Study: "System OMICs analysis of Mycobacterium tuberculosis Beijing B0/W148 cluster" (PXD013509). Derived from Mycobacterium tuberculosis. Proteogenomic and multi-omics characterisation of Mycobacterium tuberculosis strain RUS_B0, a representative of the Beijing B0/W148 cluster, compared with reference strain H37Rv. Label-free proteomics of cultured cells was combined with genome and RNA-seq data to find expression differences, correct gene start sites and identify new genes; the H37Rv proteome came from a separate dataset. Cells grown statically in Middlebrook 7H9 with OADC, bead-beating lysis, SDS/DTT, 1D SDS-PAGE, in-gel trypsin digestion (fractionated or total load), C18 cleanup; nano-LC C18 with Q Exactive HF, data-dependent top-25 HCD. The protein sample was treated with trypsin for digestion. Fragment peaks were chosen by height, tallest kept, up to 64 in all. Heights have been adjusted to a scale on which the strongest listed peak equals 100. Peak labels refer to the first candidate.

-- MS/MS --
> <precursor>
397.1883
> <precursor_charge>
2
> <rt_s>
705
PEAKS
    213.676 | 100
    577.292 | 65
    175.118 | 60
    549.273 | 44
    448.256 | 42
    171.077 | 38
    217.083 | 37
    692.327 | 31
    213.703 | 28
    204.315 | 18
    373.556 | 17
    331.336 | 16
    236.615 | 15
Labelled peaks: 175.118 = y1, 217.083 = b2, 448.256 = y4, 577.292 = y5, 692.327 = y6
Putative peptide: TDESSVR (99%)
Modified residues: none; Formula: C30H52N10O15; Theoretical neutral mass: 792.3614 Da; Error: +0.9 ppm; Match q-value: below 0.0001; Taxon: Mycobacterium tuberculosis; Order taken from the database: S4-V6